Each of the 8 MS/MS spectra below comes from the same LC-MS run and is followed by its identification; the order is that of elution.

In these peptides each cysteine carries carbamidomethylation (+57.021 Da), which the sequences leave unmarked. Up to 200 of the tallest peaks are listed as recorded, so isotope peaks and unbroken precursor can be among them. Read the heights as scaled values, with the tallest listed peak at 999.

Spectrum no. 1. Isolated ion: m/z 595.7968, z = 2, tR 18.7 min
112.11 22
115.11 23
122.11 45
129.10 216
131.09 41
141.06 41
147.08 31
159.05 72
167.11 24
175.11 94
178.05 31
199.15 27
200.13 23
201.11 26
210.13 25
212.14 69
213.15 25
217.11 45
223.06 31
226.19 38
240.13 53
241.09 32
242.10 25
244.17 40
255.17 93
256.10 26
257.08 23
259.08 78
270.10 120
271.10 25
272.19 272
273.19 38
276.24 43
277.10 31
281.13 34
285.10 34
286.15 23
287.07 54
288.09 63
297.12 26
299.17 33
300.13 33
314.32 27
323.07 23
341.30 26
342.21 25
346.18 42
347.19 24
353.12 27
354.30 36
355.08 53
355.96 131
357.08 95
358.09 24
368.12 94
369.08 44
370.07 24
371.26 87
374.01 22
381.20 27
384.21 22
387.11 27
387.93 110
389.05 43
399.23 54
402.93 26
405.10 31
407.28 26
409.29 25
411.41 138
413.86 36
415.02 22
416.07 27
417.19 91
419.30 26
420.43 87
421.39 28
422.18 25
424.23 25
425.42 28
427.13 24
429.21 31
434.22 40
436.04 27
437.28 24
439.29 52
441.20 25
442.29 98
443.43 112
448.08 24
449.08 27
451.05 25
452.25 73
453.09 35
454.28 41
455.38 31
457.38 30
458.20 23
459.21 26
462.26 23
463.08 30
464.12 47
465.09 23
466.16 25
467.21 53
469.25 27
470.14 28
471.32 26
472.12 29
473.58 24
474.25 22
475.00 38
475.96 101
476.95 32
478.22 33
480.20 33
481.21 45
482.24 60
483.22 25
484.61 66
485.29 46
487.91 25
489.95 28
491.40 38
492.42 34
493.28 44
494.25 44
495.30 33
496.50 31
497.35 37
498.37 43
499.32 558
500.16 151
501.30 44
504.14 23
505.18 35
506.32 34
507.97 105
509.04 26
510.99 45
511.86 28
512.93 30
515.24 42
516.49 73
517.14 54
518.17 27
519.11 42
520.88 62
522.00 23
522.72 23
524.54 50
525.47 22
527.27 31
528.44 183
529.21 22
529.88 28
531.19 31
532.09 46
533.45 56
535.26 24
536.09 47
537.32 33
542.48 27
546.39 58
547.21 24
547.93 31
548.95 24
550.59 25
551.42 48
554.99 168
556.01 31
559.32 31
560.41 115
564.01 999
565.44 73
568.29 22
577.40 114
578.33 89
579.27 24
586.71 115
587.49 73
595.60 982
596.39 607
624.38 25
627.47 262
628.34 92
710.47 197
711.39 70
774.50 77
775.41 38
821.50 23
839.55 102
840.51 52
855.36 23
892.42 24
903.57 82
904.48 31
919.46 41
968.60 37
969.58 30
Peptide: ASEEM[Oxidation]KGAVPR
Reliability: 0.99
Precursor mass error: +2.5 ppm | Species: Trypanosoma brucei
Ions assigned: 131.09 is a2; 141.06 is b2-H2O; 159.05 is b2; 175.11 is y1; 255.17 is y2-NH3; 270.10 is b3-H2O; 272.19 is y2; 288.09 is b3; 371.26 is y3; 387.93 is y7 2+; 417.19 is b4; 442.29 is y4; 443.43 is y8-H2O 2+; 499.32 is y5; 500.16 is y5 iso1; 507.97 is y9-H2O 2+; 560.41 is y10 2+; 564.01 is b5; 586.71 is precursor-H2O 2+; 627.47 is y6; 628.34 is y6 iso1; 903.57 is y8; 904.48 is y8 iso1; 919.46 is b9

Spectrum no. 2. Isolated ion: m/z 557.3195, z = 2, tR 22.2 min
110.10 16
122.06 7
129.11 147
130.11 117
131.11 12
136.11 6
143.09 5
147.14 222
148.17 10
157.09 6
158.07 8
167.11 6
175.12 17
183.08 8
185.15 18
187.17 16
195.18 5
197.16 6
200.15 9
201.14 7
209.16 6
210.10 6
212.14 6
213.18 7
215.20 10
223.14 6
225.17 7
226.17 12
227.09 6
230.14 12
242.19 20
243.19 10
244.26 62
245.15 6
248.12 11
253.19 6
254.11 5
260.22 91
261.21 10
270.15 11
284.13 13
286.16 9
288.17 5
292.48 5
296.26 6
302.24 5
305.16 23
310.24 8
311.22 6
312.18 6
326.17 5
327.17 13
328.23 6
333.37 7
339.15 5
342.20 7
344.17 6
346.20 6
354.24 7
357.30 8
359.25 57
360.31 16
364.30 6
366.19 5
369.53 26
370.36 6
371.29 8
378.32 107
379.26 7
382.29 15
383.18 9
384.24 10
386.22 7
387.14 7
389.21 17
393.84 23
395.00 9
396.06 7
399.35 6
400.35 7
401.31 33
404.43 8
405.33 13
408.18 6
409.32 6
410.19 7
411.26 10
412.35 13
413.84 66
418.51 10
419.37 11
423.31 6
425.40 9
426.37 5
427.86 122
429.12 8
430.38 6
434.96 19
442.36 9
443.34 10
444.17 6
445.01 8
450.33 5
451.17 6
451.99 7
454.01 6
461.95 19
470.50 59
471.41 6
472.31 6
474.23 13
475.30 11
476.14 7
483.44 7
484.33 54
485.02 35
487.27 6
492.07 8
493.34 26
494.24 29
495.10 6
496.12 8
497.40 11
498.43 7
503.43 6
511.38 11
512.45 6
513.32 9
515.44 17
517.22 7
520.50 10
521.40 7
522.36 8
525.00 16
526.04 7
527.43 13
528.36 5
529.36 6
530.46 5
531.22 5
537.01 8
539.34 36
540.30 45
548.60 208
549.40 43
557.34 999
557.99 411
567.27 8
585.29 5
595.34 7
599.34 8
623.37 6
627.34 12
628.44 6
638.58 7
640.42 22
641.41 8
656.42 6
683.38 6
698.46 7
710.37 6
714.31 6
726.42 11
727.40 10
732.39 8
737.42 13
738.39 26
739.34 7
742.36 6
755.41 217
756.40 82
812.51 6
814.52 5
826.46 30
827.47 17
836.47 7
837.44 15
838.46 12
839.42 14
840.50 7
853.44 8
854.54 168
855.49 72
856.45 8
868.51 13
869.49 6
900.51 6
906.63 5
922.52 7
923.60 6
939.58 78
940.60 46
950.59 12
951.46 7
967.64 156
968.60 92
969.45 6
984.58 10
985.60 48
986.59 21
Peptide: KPREEDVLK
Reliability: 0.99
Precursor mass error: +4.9 ppm | Species: Trypanosoma brucei
Ions assigned: 129.11 is y1-H2O; 147.14 is y1; 209.16 is b2-NH3; 226.17 is b2; 242.19 is y2-H2O; 260.22 is y2; 359.25 is y3; 360.31 is y3 iso1; 364.30 is b3-H2O; 378.32 is b6 2+; 382.29 is b3; 427.86 is b7 2+; 494.24 is b4-NH3; 495.10 is b4-NH3 iso1; 511.38 is b4; 548.60 is precursor-H2O 2+; 623.37 is b5-NH3; 640.42 is b5; 641.41 is b5 iso1; 732.39 is y6; 737.42 is b6-H2O; 738.39 is b6-NH3; 739.34 is b6-NH3 iso1; 755.41 is b6; 756.40 is b6 iso1; 826.46 is a7; 836.47 is b7-H2O; 854.54 is b7; 855.49 is b7 iso1; 967.64 is b8; 968.60 is b8 iso1; 985.60 is y8; 986.59 is y8 iso1

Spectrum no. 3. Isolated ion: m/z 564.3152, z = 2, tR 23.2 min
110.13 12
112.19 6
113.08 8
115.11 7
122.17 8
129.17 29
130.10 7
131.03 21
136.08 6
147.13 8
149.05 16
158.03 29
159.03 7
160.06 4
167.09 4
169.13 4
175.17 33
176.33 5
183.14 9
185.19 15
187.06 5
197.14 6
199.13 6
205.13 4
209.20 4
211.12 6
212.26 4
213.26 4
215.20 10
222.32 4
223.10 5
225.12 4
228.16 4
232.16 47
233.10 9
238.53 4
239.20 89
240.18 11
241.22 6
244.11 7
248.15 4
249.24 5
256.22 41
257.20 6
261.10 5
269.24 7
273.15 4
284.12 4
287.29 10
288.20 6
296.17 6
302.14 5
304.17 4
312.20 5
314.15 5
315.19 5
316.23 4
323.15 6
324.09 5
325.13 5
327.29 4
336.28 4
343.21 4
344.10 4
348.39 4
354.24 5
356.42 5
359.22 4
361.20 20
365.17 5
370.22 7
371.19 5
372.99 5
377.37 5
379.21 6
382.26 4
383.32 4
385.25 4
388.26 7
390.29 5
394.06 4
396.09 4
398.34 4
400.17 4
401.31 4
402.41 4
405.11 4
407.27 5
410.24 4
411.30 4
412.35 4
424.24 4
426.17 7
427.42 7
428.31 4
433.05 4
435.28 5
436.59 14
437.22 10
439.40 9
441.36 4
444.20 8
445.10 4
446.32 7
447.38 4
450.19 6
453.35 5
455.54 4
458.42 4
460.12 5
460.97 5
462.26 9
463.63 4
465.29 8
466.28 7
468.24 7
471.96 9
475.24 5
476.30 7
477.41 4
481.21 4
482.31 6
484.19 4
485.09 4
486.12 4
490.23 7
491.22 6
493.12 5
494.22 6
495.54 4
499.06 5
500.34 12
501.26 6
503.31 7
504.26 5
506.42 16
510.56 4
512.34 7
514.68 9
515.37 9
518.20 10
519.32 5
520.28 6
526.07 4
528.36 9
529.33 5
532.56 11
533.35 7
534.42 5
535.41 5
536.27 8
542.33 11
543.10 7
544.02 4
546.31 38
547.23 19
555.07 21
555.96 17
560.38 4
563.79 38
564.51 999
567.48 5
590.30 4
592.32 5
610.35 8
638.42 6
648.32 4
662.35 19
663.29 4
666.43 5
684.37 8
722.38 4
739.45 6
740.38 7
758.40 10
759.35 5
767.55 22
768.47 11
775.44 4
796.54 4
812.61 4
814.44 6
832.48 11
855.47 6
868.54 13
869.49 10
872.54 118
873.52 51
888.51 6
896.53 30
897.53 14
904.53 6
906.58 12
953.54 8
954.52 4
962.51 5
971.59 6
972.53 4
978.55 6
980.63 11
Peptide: VRPITAEEGR
Reliability: 0.99
Precursor mass error: +5.6 ppm | Species: Trypanosoma brucei
Ions assigned: 175.17 is y1; 215.20 is y2-NH3; 232.16 is y2; 239.20 is b2-NH3; 256.22 is b2; 336.28 is b3-NH3; 361.20 is y3; 490.23 is y4; 567.48 is b5; 638.42 is b6; 662.35 is y6; 663.29 is y6 iso1; 758.40 is y7-NH3; 759.35 is y7-NH3 iso1; 767.55 is b7; 768.47 is b7 iso1; 775.44 is y7; 868.54 is a8; 872.54 is y8; 873.52 is y8 iso1; 896.53 is b8; 897.53 is b8 iso1; 953.54 is b9; 954.52 is b9 iso1

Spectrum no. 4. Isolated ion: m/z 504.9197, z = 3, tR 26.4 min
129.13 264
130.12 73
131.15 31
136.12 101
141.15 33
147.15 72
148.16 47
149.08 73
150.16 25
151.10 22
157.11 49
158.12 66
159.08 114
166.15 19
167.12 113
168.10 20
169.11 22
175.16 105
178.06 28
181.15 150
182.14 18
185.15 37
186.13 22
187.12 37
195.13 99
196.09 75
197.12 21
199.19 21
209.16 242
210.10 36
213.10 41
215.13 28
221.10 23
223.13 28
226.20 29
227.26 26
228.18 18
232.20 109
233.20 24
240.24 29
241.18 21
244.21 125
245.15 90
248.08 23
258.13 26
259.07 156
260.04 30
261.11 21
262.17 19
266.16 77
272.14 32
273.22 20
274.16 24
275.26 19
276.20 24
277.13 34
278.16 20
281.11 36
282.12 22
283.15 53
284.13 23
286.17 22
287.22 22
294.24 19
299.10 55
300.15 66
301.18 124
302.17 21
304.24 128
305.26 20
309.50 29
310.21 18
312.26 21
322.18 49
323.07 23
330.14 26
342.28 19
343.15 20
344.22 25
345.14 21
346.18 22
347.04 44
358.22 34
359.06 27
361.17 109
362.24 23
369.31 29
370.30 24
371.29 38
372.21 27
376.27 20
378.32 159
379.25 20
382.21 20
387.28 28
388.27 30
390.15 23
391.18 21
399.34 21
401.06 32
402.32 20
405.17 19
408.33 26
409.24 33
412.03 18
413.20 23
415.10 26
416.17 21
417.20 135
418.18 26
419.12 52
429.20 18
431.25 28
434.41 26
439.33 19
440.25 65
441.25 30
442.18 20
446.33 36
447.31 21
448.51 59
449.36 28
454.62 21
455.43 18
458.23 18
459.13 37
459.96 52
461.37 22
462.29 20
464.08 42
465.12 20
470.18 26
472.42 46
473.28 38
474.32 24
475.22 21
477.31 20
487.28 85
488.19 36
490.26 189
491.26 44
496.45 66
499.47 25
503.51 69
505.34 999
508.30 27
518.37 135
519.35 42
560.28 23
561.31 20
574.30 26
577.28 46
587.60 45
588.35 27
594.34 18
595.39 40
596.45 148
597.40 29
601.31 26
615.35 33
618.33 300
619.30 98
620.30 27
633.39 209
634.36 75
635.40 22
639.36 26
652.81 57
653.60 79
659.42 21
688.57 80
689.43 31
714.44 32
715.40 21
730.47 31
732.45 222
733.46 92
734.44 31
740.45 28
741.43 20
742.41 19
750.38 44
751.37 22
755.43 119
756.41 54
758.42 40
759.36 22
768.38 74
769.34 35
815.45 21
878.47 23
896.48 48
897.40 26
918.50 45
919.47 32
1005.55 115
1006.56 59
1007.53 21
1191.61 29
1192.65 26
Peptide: HALWSYHKEEGR
Reliability: 0.99
Precursor mass error: +6.8 ppm | Species: Trypanosoma brucei
Ions assigned: 136.12 is imm. Y; 157.11 is y1-H2O; 158.12 is y1-NH3; 159.08 is imm. W; 175.16 is y1; 181.15 is a2; 209.16 is b2; 215.13 is y2-NH3; 232.20 is y2; 294.24 is a3; 304.24 is b3-H2O; 322.18 is b3; 344.22 is y3-NH3; 361.17 is y3; 362.24 is y3 iso1; 378.32 is y6 2+; 448.51 is b7 2+; 459.96 is y7 2+; 490.26 is y4; 491.26 is y4 iso1; 508.30 is b4; 595.39 is b5; 596.45 is y9 2+; 601.31 is y5-NH3; 618.33 is y5; 619.30 is y5 iso1; 652.81 is y10 2+; 688.57 is y11 2+; 755.43 is y6; 756.41 is y6 iso1; 758.42 is b6; 759.36 is b6 iso1; 918.50 is y7; 919.47 is y7 iso1; 1005.55 is y8; 1191.61 is y9; 1192.65 is y9 iso1

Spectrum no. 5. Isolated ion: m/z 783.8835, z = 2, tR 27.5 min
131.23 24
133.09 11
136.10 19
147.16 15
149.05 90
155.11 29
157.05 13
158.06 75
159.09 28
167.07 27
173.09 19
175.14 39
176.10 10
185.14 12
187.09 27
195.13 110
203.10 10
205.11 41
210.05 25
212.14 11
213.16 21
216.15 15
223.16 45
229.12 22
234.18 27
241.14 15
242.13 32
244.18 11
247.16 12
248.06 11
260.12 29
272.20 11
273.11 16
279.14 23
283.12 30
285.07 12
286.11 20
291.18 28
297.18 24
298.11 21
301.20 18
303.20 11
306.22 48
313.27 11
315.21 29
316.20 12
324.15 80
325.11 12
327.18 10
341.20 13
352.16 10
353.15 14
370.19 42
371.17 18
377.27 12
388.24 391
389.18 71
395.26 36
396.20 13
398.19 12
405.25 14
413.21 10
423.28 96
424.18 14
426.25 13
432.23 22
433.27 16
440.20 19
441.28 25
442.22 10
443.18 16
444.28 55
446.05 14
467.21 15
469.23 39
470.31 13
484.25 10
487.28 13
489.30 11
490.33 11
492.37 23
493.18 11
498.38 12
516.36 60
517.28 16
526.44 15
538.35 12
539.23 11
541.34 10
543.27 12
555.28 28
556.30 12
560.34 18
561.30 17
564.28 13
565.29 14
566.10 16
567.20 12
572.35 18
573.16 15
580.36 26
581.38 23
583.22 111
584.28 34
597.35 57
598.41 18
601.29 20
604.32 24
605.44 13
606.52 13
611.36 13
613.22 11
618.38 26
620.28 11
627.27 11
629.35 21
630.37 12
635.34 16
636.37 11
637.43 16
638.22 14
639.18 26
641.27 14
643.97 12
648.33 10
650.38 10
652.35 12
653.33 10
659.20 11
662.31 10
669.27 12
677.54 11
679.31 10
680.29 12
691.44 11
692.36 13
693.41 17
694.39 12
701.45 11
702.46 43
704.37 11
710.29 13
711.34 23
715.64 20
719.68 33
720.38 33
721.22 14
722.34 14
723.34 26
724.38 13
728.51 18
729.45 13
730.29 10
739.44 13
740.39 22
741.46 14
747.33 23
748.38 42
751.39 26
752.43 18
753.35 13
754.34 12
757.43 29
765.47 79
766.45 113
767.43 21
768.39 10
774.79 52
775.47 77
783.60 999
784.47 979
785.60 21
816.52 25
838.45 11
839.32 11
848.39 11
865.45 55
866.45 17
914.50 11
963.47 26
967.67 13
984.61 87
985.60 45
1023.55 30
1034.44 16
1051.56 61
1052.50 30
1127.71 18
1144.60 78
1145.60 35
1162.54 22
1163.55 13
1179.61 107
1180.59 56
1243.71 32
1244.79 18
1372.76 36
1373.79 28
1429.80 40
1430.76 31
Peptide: HGEVCPANWKPGSK
Reliability: 0.99
Precursor mass error: +7.4 ppm | Species: Trypanosoma brucei
Ions assigned: 147.16 is y1; 195.13 is b2; 216.15 is y2-H2O; 234.18 is y2; 291.18 is y3; 306.22 is b3-H2O; 324.15 is b3; 370.19 is y4-H2O; 388.24 is y4; 389.18 is y4 iso1; 395.26 is a4; 405.25 is b4-H2O; 423.28 is b4; 424.18 is b4 iso1; 444.28 is y8 2+; 498.38 is y5-H2O; 516.36 is y5; 517.28 is y5 iso1; 555.28 is a5; 565.29 is b5-H2O; 583.22 is b5; 584.28 is b5 iso1; 652.35 is a6; 662.31 is b6-H2O; 680.29 is b6; 702.46 is y6; 751.39 is b7; 774.79 is precursor-H2O 2+; 816.52 is y7; 848.39 is b8-NH3; 865.45 is b8; 866.45 is b8 iso1; 984.61 is y9; 985.60 is y9 iso1; 1034.44 is b9-NH3; 1051.56 is b9; 1052.50 is b9 iso1; 1144.60 is y10; 1145.60 is y10 iso1; 1162.54 is b10-NH3; 1163.55 is b10-NH3 iso1; 1179.61 is b10; 1180.59 is b10 iso1; 1243.71 is y11; 1244.79 is y11 iso1; 1372.76 is y12; 1373.79 is y12 iso1; 1429.80 is y13; 1430.76 is y13 iso1

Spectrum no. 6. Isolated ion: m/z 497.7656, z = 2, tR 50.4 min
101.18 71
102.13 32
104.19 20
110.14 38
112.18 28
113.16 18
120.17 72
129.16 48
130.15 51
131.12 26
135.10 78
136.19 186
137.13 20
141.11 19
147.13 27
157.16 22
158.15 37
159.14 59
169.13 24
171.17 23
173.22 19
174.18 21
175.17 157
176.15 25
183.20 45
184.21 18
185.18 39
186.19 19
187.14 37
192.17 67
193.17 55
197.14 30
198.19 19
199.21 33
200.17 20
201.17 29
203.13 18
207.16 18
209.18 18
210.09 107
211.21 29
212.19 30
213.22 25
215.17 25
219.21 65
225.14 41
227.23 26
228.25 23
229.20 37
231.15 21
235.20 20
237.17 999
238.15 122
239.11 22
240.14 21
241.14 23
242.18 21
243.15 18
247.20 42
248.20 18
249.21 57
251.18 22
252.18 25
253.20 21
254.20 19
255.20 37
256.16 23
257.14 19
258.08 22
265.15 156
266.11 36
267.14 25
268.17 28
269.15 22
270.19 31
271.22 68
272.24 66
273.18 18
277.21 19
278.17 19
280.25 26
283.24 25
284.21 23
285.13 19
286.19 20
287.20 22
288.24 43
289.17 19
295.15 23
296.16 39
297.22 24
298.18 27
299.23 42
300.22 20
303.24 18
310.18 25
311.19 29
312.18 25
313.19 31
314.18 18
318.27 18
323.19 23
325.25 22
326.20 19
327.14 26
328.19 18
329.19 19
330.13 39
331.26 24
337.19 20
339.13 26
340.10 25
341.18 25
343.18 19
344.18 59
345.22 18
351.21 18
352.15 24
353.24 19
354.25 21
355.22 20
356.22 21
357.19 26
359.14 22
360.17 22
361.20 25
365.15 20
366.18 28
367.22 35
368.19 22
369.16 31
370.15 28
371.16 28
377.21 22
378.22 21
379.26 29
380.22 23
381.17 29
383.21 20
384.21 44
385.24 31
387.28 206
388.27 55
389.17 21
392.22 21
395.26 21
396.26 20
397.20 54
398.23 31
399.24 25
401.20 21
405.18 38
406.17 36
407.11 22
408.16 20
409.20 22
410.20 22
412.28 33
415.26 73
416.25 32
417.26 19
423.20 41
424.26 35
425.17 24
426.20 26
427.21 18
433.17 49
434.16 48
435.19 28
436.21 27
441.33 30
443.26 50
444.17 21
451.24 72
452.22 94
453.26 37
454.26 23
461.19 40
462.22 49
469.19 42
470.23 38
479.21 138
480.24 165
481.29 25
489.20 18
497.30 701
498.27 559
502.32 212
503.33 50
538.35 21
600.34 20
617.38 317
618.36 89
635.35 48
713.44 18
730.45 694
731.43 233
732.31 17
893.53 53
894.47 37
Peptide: TYLDDVLR
Reliability: 0.99
Precursor mass error: +3.6 ppm | Species: Trypanosoma brucei
Ions assigned: 136.19 is imm. Y; 175.17 is y1; 237.17 is a2; 265.15 is b2; 288.24 is y2; 387.28 is y3; 388.27 is y3 iso1; 502.32 is y4; 503.33 is y4 iso1; 617.38 is y5; 618.36 is y5 iso1; 730.45 is y6; 731.43 is y6 iso1; 893.53 is y7; 894.47 is y7 iso1

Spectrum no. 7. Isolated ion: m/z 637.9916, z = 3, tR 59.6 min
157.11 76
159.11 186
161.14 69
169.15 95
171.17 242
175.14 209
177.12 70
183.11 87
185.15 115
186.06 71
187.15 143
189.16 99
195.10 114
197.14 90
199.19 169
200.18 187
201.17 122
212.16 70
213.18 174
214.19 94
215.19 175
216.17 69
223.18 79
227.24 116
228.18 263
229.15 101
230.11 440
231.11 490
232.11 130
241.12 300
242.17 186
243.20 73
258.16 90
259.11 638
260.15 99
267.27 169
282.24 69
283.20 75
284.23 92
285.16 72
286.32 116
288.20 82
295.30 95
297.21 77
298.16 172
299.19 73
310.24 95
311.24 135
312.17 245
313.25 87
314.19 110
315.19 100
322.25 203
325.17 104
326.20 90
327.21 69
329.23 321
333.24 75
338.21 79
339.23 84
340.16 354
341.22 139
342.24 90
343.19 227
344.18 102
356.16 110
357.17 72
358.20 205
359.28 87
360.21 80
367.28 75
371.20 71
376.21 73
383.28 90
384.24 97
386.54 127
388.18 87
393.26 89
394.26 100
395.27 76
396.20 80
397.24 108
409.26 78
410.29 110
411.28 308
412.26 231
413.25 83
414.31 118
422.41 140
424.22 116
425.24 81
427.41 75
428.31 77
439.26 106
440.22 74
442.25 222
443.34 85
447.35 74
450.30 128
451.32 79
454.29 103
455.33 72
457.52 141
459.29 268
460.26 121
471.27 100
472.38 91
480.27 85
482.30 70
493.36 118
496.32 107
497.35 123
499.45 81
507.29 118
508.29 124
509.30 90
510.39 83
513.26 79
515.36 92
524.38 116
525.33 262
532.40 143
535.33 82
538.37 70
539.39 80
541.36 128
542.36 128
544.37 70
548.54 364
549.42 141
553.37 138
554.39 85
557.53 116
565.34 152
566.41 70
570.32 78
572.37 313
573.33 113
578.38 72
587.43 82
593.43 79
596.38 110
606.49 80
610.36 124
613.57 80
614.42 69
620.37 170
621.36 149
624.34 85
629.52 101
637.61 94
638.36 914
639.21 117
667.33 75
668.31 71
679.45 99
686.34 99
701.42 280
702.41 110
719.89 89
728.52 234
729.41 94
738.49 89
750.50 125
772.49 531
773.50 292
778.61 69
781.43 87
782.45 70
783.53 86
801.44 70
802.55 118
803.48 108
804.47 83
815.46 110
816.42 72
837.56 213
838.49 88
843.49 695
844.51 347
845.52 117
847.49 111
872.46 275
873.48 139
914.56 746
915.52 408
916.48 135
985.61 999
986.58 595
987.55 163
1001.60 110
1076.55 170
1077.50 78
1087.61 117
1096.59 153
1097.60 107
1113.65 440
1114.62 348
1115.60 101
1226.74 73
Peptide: EEVVDNLQAAAAELHFR
Reliability: 0.99
Precursor mass error: +2.3 ppm | Species: Trypanosoma brucei
Ions assigned: 175.14 is y1; 230.11 is y3 2+; 231.11 is a2; 241.12 is b2-H2O; 259.11 is b2; 322.25 is y2; 329.23 is y9 3+; 340.16 is b3-H2O; 358.20 is b3; 439.26 is b4-H2O; 459.29 is y3; 493.36 is y9 2+; 535.33 is b10 2+; 557.53 is y10 2+; 572.37 is y4; 573.33 is y4 iso1; 606.49 is b12 2+; 686.34 is b6; 701.42 is y5; 702.41 is y5 iso1; 728.52 is y13 2+; 772.49 is y6; 773.50 is y6 iso1; 781.43 is b7-H2O; 843.49 is y7; 844.51 is y7 iso1; 914.56 is y8; 915.52 is y8 iso1; 985.61 is y9; 986.58 is y9 iso1; 1113.65 is y10; 1114.62 is y10 iso1; 1226.74 is y11

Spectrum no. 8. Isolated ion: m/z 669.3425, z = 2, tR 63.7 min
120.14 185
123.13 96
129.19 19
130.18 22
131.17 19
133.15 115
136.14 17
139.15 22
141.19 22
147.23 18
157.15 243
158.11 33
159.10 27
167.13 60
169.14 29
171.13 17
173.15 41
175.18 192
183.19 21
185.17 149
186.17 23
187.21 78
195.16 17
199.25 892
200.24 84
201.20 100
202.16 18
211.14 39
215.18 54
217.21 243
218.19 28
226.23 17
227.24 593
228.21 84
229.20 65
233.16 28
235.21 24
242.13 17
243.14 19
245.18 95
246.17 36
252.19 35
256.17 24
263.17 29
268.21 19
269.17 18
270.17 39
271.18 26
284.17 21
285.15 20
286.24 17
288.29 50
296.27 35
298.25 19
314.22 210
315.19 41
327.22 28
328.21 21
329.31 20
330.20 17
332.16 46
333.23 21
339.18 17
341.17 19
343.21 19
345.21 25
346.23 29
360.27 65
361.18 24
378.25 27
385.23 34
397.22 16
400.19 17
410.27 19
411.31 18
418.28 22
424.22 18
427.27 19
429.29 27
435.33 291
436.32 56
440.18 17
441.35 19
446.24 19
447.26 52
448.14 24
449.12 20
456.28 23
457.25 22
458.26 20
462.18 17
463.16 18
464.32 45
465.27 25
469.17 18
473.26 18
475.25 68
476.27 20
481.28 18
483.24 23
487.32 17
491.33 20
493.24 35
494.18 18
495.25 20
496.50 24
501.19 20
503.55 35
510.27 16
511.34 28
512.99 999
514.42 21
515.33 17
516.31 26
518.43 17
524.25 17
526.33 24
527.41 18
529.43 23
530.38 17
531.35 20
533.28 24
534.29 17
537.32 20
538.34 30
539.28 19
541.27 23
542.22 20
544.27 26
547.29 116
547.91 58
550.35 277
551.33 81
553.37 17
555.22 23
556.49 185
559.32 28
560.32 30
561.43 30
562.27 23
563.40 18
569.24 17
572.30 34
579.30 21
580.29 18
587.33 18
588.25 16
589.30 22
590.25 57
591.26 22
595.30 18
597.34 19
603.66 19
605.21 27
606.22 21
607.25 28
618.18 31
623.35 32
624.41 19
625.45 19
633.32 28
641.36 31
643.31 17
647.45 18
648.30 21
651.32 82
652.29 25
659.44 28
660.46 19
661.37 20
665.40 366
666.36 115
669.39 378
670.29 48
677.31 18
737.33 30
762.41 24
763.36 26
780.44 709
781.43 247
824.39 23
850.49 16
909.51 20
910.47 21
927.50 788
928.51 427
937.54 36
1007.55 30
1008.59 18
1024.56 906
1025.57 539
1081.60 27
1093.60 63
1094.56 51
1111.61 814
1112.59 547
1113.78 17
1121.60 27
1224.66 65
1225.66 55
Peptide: LLSPFDDDFIR
Reliability: 0.99
Precursor mass error: +3.1 ppm | Species: Trypanosoma brucei
Ions assigned: 120.14 is imm. F; 157.15 is y1-H2O; 175.18 is y1; 199.25 is a2; 227.24 is b2; 288.29 is y2; 296.27 is b3-H2O; 314.22 is b3; 418.28 is y3-NH3; 435.33 is y3; 436.32 is y3 iso1; 512.99 is y8 2+; 547.29 is y9-H2O 2+; 550.35 is y4; 551.33 is y4 iso1; 556.49 is y9 2+; 665.40 is y5; 666.36 is y5 iso1; 762.41 is y6-H2O; 763.36 is y6-NH3; 780.44 is y6; 781.43 is y6 iso1; 910.47 is y7-NH3; 927.50 is y7; 928.51 is y7 iso1; 1007.55 is y8-NH3; 1008.59 is y8-NH3 iso1; 1024.56 is y8; 1025.57 is y8 iso1; 1093.60 is y9-H2O; 1111.61 is y9; 1112.59 is y9 iso1; 1224.66 is y10; 1225.66 is y10 iso1

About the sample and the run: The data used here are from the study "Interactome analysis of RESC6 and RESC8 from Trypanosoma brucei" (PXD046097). Species sampled: Trypanosoma brucei. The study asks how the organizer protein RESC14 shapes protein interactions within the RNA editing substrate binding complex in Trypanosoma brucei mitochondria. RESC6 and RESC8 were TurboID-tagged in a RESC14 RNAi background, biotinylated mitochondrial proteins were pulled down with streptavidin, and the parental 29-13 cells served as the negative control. Recorded for this sample: strain: procyclic form 29-13; material: mitochondrial extract; extract: streptavidin pulldown of biotinylated proteins; genotype: RESC6-TurboID, RESC14 RNAi. Digest: trypsin. MS instrument: Orbitrap Fusion Lumos | fragmentation: HCD. MS2 resolution: low (0.5 m/z tolerance).